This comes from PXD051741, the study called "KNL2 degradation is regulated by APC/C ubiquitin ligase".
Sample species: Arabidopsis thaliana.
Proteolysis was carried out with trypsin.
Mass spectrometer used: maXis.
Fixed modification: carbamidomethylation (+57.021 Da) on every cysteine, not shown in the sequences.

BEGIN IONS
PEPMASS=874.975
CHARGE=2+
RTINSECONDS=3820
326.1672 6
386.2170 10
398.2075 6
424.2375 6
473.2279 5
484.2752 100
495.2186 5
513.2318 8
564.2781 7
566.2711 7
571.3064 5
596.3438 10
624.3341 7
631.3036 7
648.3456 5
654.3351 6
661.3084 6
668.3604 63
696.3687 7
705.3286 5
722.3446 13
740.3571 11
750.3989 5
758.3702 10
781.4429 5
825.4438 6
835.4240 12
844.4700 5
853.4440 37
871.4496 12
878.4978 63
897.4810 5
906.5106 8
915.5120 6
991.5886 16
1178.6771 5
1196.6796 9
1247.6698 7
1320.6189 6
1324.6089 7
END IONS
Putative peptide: GQIEAGTTIPIPSPPSLA
Confidence: 90%
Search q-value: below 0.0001; Residues the ladder does not order: G1-T8, P14-A18
Fragment assignments:
484.2752  y5
878.4978  y9
668.3604  y7
853.4440  b9-H2O
991.5886  y10
871.4496  b9
740.3571  b8-H2O
758.3702  b8
1247.6698  b13-H2O
781.4429  y8
571.3064  y6